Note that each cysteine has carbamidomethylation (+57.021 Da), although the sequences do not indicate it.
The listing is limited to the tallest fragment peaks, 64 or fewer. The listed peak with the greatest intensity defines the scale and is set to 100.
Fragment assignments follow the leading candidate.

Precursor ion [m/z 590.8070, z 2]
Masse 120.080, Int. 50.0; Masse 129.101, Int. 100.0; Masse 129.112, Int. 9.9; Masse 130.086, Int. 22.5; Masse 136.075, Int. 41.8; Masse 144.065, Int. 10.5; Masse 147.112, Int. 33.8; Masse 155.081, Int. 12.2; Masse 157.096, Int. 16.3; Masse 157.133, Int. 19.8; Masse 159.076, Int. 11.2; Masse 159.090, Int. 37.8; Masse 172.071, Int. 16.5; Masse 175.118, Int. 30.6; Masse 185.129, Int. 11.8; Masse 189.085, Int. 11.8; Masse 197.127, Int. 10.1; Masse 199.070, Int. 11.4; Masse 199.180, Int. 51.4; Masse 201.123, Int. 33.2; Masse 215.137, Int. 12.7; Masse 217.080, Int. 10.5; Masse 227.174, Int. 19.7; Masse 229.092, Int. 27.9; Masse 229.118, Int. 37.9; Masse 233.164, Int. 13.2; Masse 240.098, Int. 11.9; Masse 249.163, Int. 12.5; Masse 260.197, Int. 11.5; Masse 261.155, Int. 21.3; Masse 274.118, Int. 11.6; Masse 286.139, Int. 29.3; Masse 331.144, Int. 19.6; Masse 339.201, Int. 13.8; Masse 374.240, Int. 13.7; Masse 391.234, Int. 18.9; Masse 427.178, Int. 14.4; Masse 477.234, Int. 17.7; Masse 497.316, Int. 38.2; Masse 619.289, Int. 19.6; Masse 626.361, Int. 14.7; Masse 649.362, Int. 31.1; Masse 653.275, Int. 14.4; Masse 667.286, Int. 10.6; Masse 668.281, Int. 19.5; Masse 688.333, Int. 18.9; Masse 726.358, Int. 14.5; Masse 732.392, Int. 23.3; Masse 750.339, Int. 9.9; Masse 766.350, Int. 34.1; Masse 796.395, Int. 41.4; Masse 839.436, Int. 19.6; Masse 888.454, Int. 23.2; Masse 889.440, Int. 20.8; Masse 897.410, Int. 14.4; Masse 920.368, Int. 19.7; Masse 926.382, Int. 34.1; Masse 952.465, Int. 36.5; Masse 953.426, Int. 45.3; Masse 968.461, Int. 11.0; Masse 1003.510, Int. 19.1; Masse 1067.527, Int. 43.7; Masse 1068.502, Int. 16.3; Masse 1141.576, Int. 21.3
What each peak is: 120.080: immonium F | 129.101: y1-H2O | 130.086: y1-NH3 | 147.112: y1 | 201.123: a2 | 229.118: b2 | 261.155: y2 | 286.139: b3 | 374.240: y3 | 649.362: y5 | 796.395: y6 | 1067.527: y9
Assignment: IDGVM(ox)FQLNK
Conf.: firm, 99%
Modified residues: oxidation on M5 | Formula: C52H85N13O16S | Monoisotopic mass: 1179.5958 Da | Mass error: +3.1 ppm | Share of listed intensity explained: 31% | Bond coverage: 8 of 9 | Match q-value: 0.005 | From protein: Dynein heavy chain 7, axonemal (CELE_W05H9.2, Q23178) | Residues: 550-559 | Protein's organism: Caenorhabditis elegans | Measured neutral mass: 1179.599 Da

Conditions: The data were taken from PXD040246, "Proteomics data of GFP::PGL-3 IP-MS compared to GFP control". Organism of origin: Caenorhabditis elegans. Experimental condition: material: embryos; treatment: heat stress (26 °C); extract: GFP-Trap immunoprecipitation. Peptides were produced with trypsin as the protease. Acquired on Orbitrap Exploris 480 with HCD.